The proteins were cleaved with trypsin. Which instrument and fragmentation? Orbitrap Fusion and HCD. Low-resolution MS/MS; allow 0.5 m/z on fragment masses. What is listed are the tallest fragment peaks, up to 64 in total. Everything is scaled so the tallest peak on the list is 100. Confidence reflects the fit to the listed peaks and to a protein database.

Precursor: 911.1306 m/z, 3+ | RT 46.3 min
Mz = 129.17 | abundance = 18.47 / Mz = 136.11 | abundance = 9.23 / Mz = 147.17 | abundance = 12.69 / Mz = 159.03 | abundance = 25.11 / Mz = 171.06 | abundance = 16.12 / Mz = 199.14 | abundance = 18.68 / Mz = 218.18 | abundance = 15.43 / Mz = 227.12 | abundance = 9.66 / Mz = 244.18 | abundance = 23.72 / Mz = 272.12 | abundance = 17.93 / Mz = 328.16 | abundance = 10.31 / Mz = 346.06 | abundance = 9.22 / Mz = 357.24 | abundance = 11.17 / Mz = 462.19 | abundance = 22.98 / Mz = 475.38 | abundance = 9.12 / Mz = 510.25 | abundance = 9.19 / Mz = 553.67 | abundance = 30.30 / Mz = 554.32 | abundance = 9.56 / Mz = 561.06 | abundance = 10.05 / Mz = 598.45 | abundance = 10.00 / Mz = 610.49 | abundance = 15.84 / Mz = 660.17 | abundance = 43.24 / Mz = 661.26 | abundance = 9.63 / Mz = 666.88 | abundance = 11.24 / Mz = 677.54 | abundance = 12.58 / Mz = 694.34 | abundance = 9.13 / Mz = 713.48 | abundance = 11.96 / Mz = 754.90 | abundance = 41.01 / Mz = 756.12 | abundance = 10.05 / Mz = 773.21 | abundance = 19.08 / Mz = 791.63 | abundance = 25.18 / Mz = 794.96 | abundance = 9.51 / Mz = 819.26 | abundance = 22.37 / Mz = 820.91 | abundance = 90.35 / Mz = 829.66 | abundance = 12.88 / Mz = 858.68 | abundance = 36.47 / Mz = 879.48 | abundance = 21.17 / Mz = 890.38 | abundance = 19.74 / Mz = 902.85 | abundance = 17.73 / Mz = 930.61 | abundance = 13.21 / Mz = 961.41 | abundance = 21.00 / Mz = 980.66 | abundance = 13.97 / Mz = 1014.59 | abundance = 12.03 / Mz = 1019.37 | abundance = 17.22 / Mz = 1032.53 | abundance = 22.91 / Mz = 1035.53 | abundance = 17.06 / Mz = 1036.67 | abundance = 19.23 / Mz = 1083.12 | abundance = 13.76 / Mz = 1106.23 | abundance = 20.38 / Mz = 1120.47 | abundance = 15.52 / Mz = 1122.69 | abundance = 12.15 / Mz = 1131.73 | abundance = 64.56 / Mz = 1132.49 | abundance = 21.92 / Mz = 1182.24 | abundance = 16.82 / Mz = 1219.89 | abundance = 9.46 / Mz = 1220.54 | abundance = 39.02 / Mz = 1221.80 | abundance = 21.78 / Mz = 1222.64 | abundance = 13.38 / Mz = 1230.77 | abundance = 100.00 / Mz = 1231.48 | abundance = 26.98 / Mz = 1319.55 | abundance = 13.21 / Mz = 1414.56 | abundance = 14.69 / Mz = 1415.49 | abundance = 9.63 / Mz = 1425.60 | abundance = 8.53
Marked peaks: 147.17 is y1; 218.18 is y2; 346.06 is y3; 475.38 is y4; 660.17 is y6; 773.21 is y7; 1035.53 is y9; 1014.59 is y17²⁺; 1083.12 is y18²⁺; 1131.73 is y19²⁺; 754.90 is y19³⁺; 1182.24 is y20²⁺; 1230.77 is y21²⁺; 820.91 is y21³⁺; 858.68 is y22³⁺; 159.03 is b2; 272.12 is b3; 677.54 is b12²⁺; 791.63 is b14²⁺; 930.61 is b16²⁺; 1036.67 is b18²⁺; 328.16 is y3-H2O; 244.18 is a3; 136.11 is imm(Y); 661.26 is y6 isotope
Top candidate: SALPTPHEIRNHLDDYVIGQEQAK
Estimated confidence: 99%
Could also be: nothing close
Formula: C119H187N35O39
Theoretical neutral mass: 2730.3725 Da
Intensity explained: 51%
Measured neutral mass: 2730.370 Da
Stretches of unproven order: S1-A2, E8-H12, L13-D14, G19-Q20